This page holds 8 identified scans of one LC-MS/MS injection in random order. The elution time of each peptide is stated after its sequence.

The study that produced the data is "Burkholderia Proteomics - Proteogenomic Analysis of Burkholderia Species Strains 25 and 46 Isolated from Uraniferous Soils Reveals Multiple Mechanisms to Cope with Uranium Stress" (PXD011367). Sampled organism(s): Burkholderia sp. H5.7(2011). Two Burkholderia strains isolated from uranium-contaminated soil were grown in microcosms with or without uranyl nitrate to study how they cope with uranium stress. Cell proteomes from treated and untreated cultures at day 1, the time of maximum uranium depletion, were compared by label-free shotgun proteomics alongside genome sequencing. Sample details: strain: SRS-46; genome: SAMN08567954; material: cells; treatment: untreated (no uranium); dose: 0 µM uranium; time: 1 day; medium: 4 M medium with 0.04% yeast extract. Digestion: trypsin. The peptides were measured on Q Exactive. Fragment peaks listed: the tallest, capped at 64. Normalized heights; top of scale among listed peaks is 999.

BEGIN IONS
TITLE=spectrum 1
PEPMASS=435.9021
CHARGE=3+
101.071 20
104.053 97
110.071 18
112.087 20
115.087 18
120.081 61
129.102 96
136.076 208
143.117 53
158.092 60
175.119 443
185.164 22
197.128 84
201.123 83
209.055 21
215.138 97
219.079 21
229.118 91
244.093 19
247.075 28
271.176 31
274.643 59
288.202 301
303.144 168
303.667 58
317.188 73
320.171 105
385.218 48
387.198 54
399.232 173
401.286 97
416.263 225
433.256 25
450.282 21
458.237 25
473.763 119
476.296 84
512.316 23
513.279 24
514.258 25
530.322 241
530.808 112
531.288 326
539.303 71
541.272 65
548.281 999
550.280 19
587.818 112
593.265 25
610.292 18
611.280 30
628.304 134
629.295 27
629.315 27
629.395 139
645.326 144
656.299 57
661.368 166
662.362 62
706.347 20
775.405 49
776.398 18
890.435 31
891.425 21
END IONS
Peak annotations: 175.119 y1 +R, 288.202 y2 +L, 416.263 y3 +Q, 531.288 y4 +D, 645.326 y5 +N, 320.171 b2 +YR, 433.256 b3 +L, 548.281 b4 +D, 274.643 b4 2+, 661.368 b5 +L, 775.405 b6 +N, 890.435 b7 +D, 158.092 y1-NH3, 271.176 y2-NH3, 399.232 y3-NH3, 513.279 y4-H2O, 514.258 y4-NH3, 628.304 y5-NH3, 303.144 b2-NH3, 201.123 int. LD-CO, 229.118 int. LD, 244.093 int. DQ, 385.218 int. RLD, 101.071 immonium Q, 112.087 immonium R-NH3, 136.076 immonium Y
Rank 1: YRLDLNDQLR
Match probability: 99%
Eluted at 38.4 min

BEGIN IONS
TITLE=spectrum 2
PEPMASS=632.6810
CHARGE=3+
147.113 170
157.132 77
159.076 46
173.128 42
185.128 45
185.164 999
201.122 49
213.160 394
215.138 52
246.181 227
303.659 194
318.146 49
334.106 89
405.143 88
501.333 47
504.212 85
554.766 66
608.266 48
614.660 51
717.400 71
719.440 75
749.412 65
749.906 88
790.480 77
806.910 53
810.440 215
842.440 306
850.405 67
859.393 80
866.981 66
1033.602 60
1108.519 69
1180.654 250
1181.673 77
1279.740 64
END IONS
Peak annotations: 147.113 y1 +K, 246.181 y2 +V, 501.333 y5 +AAI, 719.440 y7 +AF, 790.480 y8 +A, 1033.602 y10 +DK, 1279.740 y12 +VF, 749.412 y14 2+ +M(+15.99)A, 842.440 y16 2+ +AD, 213.160 b2 +VL, 810.440 y16-CH4SO 2+, 185.164 a2, 157.132 int. LA-CO, 185.128 int. LA, 318.146 int. M(+15.99)AV, 334.106 int. ADM(+15.99), 405.143 int. ADM(+15.99)A
Rank 1: VLADM(+15.99)AVFDKAAFAAIVK
Match probability: 99%
Eluted at 49.6 min

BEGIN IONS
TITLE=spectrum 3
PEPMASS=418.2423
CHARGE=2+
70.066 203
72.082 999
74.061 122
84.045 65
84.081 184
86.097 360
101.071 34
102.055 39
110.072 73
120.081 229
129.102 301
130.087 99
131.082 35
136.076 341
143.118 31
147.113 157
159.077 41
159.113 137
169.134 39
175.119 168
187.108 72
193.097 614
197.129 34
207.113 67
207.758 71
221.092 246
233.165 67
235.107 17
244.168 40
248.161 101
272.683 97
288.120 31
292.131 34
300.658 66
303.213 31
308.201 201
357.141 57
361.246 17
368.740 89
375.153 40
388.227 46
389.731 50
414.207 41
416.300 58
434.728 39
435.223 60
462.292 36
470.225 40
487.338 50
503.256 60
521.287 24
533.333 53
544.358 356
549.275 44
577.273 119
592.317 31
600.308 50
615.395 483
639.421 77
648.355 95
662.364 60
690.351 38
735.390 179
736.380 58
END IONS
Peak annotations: 175.119 y1 +R, 303.213 y2 +K, 416.300 y3 +L, 487.338 y4 +A, 244.168 y4 2+, 544.358 y5 +G, 272.683 y5 2+, 615.395 y6 +A, 308.201 y6 2+, 389.731 y7 2+ +Y, 221.092 b2 +GY, 292.131 b3 +A, 193.097 a2, 207.113 int. YA-CO, 235.107 int. YA, 84.081 immonium K-NH3, 86.097 immonium L/I, 136.076 immonium Y
Rank 1: GYAGALKR
Match probability: 99%
Eluted at 19.5 min

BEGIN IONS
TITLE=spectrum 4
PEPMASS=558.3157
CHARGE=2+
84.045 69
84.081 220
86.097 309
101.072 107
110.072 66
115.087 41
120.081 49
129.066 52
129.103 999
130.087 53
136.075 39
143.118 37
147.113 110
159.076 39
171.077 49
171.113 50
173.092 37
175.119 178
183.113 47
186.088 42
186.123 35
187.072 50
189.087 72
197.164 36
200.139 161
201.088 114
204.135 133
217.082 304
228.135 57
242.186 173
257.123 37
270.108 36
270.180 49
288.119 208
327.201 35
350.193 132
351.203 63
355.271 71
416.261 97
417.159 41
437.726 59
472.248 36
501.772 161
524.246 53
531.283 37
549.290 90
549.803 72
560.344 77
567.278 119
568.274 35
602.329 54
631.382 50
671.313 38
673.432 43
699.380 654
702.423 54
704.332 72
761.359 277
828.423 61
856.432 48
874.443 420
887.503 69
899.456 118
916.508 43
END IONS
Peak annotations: 147.113 y1 +K, 204.135 y2 +G, 351.203 y3 +F, 567.278 y5 +SE, 704.332 y6 +H, 761.359 y7 +G, 874.443 y8 +I, 437.726 y8 2+, 501.772 y9 2+ +K, 242.186 b2 +LK, 355.271 b3 +I, 129.103 y1-H2O, 130.087 y1-NH3, 186.123 y2-H2O, 856.432 y8-H2O, 549.803 p-NH3 2+, 84.045 immonium E-H2O, 84.081 immonium K-NH3, 86.097 immonium L/I, 110.072 immonium H, 120.081 immonium F
Rank 1: LKIGHSEFGK
Match probability: 99%
Eluted at 23.9 min

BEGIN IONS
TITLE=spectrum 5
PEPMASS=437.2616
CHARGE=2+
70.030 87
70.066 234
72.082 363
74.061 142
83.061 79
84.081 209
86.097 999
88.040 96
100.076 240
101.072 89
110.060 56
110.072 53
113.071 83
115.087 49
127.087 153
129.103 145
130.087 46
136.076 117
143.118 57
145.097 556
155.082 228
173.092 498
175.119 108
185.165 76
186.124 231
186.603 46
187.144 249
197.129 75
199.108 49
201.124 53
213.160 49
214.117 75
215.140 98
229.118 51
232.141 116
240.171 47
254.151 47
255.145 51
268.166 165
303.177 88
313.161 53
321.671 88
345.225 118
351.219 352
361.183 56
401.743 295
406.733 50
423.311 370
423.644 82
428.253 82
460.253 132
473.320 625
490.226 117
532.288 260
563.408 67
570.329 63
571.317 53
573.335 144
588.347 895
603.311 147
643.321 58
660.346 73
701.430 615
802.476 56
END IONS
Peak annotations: 473.320 y4, 588.347 y5 +D, 701.430 y6 +L, 351.219 y6 2+, 802.476 y7 +T, 401.743 y7 2+, 173.092 b2 +AT, 129.103 y1-H2O, 130.087 y1-NH3, 155.082 b2-H2O, 268.166 b3-H2O, 145.097 a2, 428.253 p-H2O 2+, 187.144 int. TL-CO, 197.129 int. TL-H2O, 201.124 int. LD-CO, 215.140 int. TL, 229.118 int. LD, 74.061 immonium T, 84.081 immonium K-NH3, 86.097 immonium L/I, 88.040 immonium D
Rank 1: ATLDGLRK
Match probability: 99%
Eluted at 21.4 min

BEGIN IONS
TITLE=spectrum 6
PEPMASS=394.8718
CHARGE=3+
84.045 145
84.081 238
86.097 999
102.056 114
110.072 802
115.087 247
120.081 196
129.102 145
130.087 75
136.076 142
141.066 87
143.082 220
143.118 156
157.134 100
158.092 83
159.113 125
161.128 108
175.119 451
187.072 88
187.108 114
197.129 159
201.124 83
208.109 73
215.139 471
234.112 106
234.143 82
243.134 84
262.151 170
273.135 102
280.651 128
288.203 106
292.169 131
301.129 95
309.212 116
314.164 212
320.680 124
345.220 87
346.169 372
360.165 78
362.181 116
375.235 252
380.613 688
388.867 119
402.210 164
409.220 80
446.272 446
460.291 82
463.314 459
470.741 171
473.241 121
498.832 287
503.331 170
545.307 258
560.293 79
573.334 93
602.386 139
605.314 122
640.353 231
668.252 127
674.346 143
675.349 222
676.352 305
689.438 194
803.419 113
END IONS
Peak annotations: 175.119 y1 +R, 375.235 y3 +TV, 446.272 y4 +A, 292.169 y5 2+ +H, 640.353 y6 +G, 320.680 y6 2+, 803.419 y7 +Y, 402.210 y7 2+, 470.741 y8 2+ +H, 314.164 y8 3+, 243.134 b2 +EL, 158.092 y1-NH3, 362.181 b3-H2O, 360.165 b6-H2O 2+, 102.056 a1, 215.139 a2, 388.867 p-H2O 3+, 201.124 int. TV, 273.135 int. HY-CO, 301.129 int. HY, 409.220 int. HATV, 84.045 immonium E-H2O, 86.097 immonium L/I, 110.072 immonium H, 136.076 immonium Y
Rank 1: ELHYGHATVR
Match probability: 99%
Eluted at 20.7 min

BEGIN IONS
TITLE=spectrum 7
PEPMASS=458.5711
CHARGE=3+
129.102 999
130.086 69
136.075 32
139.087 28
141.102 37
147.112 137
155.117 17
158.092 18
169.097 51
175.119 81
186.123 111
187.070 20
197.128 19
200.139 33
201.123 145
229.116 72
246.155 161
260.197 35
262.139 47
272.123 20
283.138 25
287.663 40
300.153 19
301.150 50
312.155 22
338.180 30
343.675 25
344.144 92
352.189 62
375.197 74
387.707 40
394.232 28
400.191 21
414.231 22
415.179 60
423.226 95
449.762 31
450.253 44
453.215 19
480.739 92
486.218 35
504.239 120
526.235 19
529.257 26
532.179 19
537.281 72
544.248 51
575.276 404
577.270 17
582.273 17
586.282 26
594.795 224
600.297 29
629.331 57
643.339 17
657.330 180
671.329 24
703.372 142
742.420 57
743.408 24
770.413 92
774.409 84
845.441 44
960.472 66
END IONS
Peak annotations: 175.119 y1 +R, 246.155 y2 +A, 375.197 y3 +E, 504.239 y4 +E, 575.276 y5 +A, 703.372 y6 +K, 352.189 y6 2+, 774.409 y7 +A, 387.707 y7 2+, 845.441 y8 +A, 423.226 y8 2+, 960.472 y9 +D, 480.739 y9 2+, 537.281 y10 2+ +L, 594.795 y11 2+ +D, 186.123 b2 +GK, 301.150 b3 +D, 414.231 b4 +L, 529.257 b5 +D, 600.297 b6 +A, 671.329 b7 +A, 158.092 y1-NH3, 343.675 y6-NH3 2+, 586.282 y11-NH3 2+, 169.097 b2-NH3, 283.138 b3-H2O, 643.339 a7, 187.070 int. DA, 200.139 int. AK, 201.123 int. DL-CO, 229.116 int. DL, 300.153 int. LDA, 344.144 int. DLD, 415.179 int. DLDA
Rank 1: GKDLDAAKAEEAR
Match probability: 99%
Apparently also in the isolation window: RQDGSLIK, charge 2, m/z 458.76; its peaks: 147.112 y1, 260.197 y2, 400.191 b3, 544.248 b5, 657.330 b6, 770.413 b7
Eluted at 21.4 min

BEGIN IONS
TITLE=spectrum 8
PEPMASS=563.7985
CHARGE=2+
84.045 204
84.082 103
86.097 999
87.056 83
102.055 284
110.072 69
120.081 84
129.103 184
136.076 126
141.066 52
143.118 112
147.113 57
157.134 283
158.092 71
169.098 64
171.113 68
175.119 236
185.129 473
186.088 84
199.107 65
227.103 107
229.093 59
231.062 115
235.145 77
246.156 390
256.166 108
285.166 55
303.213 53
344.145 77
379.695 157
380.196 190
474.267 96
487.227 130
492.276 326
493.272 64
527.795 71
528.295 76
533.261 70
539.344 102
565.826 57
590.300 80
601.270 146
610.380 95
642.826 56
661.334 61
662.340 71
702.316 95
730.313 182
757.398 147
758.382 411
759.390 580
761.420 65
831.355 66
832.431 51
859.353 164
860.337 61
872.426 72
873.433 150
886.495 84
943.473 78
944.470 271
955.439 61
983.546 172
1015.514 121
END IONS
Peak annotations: 175.119 y1 +R, 246.156 y2 +A, 474.267 y4 +LD, 185.129 b2 +IA, 256.166 b3 +A, 158.092 y1-NH3, 157.134 a2, 344.145 int. DLD, 86.097 immonium L/I, 87.056 immonium N
Rank 1: IAANPADLDAR
Match probability: 99%
Eluted at 29.3 min